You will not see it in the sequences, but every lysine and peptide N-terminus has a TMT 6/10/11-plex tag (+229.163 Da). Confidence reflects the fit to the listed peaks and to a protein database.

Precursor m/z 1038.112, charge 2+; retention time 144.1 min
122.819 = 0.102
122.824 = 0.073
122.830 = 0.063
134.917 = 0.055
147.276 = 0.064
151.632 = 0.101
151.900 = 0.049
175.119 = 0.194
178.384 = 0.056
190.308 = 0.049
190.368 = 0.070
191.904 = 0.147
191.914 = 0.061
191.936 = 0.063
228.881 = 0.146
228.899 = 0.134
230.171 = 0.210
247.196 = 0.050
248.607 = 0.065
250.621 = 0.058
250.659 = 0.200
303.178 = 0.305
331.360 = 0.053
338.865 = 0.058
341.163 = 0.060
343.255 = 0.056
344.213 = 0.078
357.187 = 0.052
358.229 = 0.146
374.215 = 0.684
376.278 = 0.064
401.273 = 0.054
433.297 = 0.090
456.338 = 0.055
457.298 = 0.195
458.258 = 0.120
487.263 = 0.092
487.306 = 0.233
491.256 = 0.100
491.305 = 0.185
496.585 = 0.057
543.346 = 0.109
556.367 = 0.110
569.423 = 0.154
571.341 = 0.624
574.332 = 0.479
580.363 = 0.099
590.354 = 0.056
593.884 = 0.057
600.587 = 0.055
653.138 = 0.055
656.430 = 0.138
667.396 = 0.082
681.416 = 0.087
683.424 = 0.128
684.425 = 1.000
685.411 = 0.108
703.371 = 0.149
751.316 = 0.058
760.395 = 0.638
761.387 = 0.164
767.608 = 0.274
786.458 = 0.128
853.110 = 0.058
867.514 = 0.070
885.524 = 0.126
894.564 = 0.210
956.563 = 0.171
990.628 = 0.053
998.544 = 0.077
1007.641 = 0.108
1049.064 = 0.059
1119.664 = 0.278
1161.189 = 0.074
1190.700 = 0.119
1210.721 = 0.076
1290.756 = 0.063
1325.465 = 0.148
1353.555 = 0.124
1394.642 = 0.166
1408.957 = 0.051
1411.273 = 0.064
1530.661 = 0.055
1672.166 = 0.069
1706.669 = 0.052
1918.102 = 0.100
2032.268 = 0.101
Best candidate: QVVETVAPVLETFGK, 99%
PTMs: only the fixed ones; Calculated mass: 2074.2080 Da; Explained intensity: 17%; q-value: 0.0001; Observed mass: 2074.209 Da; Order not fixed by the main ion series: P8-E11
Annotated peaks:
ion	m/z
tag ion	230.17
b(1)	358.23
y(1)	376.28
y(2)	433.30
b(2)	457.30
b(3)	556.37
y(3)	580.36
b(4)-18	667.40
y(4)	681.42
b(4)	685.41
b(5)	786.46
b(6)-18	867.51
b(6)	885.52
b(7)	956.56
y(8)	1119.66
y(9)	1190.70

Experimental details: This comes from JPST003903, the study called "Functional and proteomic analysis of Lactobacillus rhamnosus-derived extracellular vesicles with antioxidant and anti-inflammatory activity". Sample species: Lacticaseibacillus rhamnosus. Conditions of this sample: strain: BS-Pro-8 (KCTC 15876BP); material: bacterial vesicles (extracellular vesicles and cell-derived vesicles, pooled); method: TMT 6-plex, nano-LC C18, Orbitrap Exploris 480; tmt channels: extracellular vesicles and cell-derived vesicles. The proteins were cleaved with trypsin. Fragmentation: HCD.